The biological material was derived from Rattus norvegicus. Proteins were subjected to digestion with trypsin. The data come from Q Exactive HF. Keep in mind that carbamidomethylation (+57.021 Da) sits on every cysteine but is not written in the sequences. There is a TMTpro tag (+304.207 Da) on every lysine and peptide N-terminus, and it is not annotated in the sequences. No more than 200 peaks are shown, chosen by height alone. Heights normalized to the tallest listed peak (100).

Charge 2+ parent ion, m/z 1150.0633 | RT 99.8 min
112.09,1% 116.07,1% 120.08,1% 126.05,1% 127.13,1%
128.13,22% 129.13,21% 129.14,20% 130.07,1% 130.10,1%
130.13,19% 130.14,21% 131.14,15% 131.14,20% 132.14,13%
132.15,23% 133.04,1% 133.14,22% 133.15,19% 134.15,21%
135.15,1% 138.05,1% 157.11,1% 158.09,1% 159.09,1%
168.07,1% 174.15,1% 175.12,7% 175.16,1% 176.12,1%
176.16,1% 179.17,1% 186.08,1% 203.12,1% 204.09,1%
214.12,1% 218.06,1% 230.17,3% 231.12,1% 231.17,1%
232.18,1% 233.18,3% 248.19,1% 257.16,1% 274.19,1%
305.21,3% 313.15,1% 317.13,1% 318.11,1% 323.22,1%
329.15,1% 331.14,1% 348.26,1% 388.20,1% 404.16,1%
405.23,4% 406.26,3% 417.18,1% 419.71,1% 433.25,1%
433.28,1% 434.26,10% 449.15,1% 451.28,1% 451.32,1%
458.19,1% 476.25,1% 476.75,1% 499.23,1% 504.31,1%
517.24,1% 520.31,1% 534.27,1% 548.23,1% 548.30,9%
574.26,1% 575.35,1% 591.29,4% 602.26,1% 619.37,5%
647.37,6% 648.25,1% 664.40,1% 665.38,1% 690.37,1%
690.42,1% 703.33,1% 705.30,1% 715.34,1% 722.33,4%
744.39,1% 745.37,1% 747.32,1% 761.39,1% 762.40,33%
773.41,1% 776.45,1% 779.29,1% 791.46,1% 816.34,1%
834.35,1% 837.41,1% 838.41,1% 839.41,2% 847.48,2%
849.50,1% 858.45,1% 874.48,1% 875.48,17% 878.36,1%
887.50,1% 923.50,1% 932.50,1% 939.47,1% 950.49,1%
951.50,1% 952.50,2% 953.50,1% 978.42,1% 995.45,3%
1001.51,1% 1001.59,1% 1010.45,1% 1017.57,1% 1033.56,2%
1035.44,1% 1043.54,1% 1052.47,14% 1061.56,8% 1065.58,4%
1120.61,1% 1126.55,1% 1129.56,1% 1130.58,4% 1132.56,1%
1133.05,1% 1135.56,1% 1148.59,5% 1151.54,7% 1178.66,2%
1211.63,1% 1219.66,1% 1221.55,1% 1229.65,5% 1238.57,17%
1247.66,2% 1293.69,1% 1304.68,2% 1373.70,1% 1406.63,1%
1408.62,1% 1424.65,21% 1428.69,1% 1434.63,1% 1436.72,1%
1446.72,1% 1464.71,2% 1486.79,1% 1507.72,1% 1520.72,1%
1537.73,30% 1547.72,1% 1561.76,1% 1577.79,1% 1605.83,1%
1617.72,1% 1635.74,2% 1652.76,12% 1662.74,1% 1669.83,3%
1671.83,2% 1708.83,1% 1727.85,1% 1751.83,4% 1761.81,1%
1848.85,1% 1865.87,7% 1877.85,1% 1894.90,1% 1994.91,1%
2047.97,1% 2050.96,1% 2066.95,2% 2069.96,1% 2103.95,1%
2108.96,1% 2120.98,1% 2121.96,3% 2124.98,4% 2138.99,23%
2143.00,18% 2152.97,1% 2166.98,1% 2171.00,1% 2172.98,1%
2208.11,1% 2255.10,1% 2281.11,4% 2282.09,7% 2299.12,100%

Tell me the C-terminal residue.
Arginine (R)

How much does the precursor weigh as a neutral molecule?
Neutral mass = 2 × (m/z − 1.00728) = 2298.112 Da.

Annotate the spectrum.
y1 +R	175.12
y2 +V	274.19
y3 +M	405.23
y4 +E	534.27
y5 +G	591.29
y6 +M	722.33
y8 +CI	995.45
y9 +G	1052.47
y11 +SV	1238.57
y12 +W	1424.65
y13 +I	1537.73
y14 +D	1652.76
y15 +V	1751.83
y16 +N	1865.87
b1 +E	434.26
b2 +N	548.30
b3 +V	647.37
b4 +D	762.40
b5 +I	875.48
b6 +W	1061.56
b8 +SV	1247.66
b9 +G	1304.68
b10 +C	1464.71
b11 +I	1577.79
b12 +M	1708.83
b14 +GE	1894.90
y1-H2O	157.11
y1-NH3	158.09
y2-NH3	257.16
y3-NH3	388.20
y4-NH3	517.24
y5-NH3	574.26
y6-NH3	705.30
y8-NH3	978.42
y9-NH3	1035.44
y11-NH3	1221.55
y12-H2O	1406.63
y14-NH3	1635.74
y16-NH3	1848.85
b4-NH3	745.37
b5-NH3	858.45
b6-H2O	1043.54
b7-H2O	1130.58
b8-H2O	1229.65
a1	406.26
a2	520.31
a3	619.37
a5	847.48
a6	1033.56
a8	1219.66
a10	1436.72
p	2299.12
internal MV-CO	203.12
internal NV	214.12
internal GC	218.06
internal MV	231.12
internal VGC	317.13
internal MGE	318.11
internal NVD	329.15
internal GCI	331.14
internal SVGC	404.16
internal GEMV	417.18
internal MGEM	449.15
imm(R-NH3)	112.09
imm(C(cam))	133.04
imm(W)	159.09
cleaved tag	305.21
reporter ion	127.13
reporter ion	128.13
reporter ion	129.13
reporter ion	129.14
reporter ion	130.13
reporter ion	130.14
reporter ion	131.14
reporter ion	131.14
reporter ion	132.14
reporter ion	132.15
reporter ion	133.14
reporter ion	133.15
reporter ion	134.15
reporter ion	135.15
y1 iso1	176.12

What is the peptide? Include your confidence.
#1 ENVDIWSVGCIMGEMVR (prob. 99%)